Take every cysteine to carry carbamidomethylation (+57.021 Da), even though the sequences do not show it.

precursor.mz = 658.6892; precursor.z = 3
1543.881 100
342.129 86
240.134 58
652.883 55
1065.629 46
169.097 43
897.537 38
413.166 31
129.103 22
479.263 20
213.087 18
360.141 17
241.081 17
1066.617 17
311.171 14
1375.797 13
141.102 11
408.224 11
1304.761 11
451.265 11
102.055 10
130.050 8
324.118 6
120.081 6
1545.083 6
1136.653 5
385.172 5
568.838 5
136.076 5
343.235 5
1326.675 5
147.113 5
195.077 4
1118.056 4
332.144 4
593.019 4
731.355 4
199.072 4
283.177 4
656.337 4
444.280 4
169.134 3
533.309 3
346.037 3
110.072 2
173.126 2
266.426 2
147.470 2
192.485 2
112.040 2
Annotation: 102.055 = a1+ | 129.103 = y1-H2O+ | 130.050 = b1+ | 141.102 = internal-AP-CO | 147.113 = y1+ | 169.097 = internal-AP | 240.134 = internal-APA | 241.081 = b2-H2O+ | 311.171 = internal-APAA | 332.144 = a3+ | 342.129 = b3-H2O+ | 343.235 = y3+ | 360.141 = b3+ | 408.224 = internal-PAAPA | 413.166 = b4-H2O+ | 444.280 = y4+ | 479.263 = internal-PAAPAA | 568.838 = y11++ | 652.883 = y13++ | 897.537 = y8+ | 1065.629 = y10+ | 1136.653 = y11+ | 1304.761 = y13+ | 1375.797 = y14+ | 1543.881 = y16+
Candidate: (ac)-SETAPAAPAAPAPVEKTPVK
Probability correct: 0.99
Lower-ranked matches: none
Molecular formula: C88H144N22O29
Share of listed intensity explained: 83%
Bond coverage: 11 of 19
From protein: Histone H1.3 (H1-3, P43277)
Protein positions: 2-21
Precursor neutral mass: 1973.046 Da

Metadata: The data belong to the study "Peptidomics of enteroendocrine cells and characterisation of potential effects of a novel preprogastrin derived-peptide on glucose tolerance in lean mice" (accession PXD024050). Source organism: Mus musculus. FACS-sorted cells or tissue homogenised in 6 M guanidine HCl, 80% acetonitrile precipitation, HLB µElution SPE, reduction and alkylation; nano-flow LC-MS/MS on Q Exactive Plus, data-dependent acquisition, PEAKS identification. No protease was added before measurement.